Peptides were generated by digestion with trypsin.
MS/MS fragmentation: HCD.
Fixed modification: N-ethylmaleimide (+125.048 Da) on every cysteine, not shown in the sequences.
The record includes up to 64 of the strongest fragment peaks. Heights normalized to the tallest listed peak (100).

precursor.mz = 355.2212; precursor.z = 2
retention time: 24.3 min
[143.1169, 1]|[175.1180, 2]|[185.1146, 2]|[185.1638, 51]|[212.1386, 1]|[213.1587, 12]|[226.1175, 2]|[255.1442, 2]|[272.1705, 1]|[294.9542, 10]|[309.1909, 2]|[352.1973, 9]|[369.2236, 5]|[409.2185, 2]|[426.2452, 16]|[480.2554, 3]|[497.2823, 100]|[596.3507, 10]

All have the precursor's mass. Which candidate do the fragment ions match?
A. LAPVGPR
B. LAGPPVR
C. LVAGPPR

Selected: C, LVAGPPR.

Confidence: 0.99
Annotation: 175.1180 y1 +R, 272.1705 y2 +P, 369.2236 y3 +P, 426.2452 y4 +G, 497.2823 y5 +A, 596.3507 y6 +V, 213.1587 b2 +LV, 255.1442 y2-NH3, 352.1973 y3-NH3, 409.2185 y4-NH3, 480.2554 y5-NH3, 185.1638 a2, 226.1175 internal AGP